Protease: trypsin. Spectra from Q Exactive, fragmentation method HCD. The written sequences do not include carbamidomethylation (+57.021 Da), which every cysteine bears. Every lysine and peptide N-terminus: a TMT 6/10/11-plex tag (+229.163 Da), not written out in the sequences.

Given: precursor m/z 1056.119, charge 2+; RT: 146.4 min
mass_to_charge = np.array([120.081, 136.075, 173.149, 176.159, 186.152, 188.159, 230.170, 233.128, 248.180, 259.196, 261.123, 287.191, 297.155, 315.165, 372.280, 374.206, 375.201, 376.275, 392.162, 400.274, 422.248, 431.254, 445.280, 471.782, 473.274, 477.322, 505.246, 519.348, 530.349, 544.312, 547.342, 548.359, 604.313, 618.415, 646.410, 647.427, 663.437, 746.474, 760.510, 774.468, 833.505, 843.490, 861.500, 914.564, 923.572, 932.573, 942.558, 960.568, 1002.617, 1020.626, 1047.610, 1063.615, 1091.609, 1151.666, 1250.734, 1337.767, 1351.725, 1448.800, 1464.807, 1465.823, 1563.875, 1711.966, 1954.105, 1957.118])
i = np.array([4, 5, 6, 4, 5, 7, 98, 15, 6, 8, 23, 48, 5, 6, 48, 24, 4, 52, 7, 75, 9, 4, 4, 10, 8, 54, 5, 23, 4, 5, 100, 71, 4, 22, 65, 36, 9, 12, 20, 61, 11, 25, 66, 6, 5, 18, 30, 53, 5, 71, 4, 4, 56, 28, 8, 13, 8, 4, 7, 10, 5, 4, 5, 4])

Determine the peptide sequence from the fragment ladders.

Given a precursor m/z of 1056.119 and a charge of 2+, the neutral mass equals 2110.223 Da.

Starting from water plus a proton (19.018), the y series reads from the C-terminus:
y1 376.275: +357.257 = K(+229.16)
y2 477.322: +101.047 = T
y3 548.359: +71.037 = A
y4 647.427: +99.068 = V
y5 760.510: +113.083 = L/I
y6 923.572: +163.062 = Y
y7 1020.626: +97.054 = P
y8 1151.666: +131.040 = M
y9 1250.734: +99.068 = V
y10 1337.767: +87.033 = S
y11 1465.823: +128.056 = Q
y13 1711.966: +246.143 = a gap that could be F + V
Beyond the last y ion, up to the whole peptide (MH+): 399.26 = a gap that could be A + V, or G + L/I, after taking off the terminal +229.16

Take a proton (1.007) as the start and read the b series from the N-terminus:
b1 287.191: +286.184 = G with the terminal +229.16
b2 400.274: +113.083 = L/I
b3 547.342: +147.068 = F
b4 646.410: +99.068 = V
b5 774.468: +128.058 = Q
b6 861.500: +87.032 = S
b7 960.568: +99.068 = V
b8 1091.609: +131.041 = M
b10 1351.725: +260.116 = a gap that could be L/I + M(+15.99), or P + Y
b11 1464.807: +113.082 = L/I
b12 1563.875: +99.068 = V
(MH+ - H2O) less the final b ion: 529.35 = residues not identified by this step

The match is the peptide GIFVQSVMPYLVATK. Its calculated mass is 2110.227 Da. These steps cannot tell L from I.

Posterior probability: 0.99
Labelled peaks: 120.081: immonium F | 136.075: immonium Y | 230.170: whole tag | 233.128: int(PY-CO) | 259.196: a1 | 261.123: int(PY) | 287.191: b1 | 297.155: int(VQS-H2O) | 315.165: int(VQS) | 372.280: a2 | 374.206: int(PYL) | 375.201: int(FVQ) | 376.275: y1 | 392.162: int(MPY) | 400.274: b2 | 473.274: int(PYLV) | 477.322: y2 | 505.246: int(MPYL) | 519.348: a3 | 530.349: y3-H2O | 544.312: int(PYLVA) | 547.342: b3 | 548.359: y3 | 618.415: a4 | 646.410: b4 | 647.427: y4 | 746.474: a5 | 760.510: y5 | 774.468: b5 | 833.505: a6 | 843.490: b6-H2O | 861.500: b6 | 923.572: y6 | 932.573: a7 | 942.558: b7-H2O | 960.568: b7 | 1002.617: y7-H2O | 1020.626: y7 | 1047.610: prec-NH3²⁺ | 1063.615: a8 | 1091.609: b8 | 1151.666: y8 | 1250.734: y9 | 1337.767: y10 | 1351.725: b10 | 1448.800: y11-NH3 | 1464.807: b11 | 1465.823: y11 | 1563.875: b12 | 1711.966: y13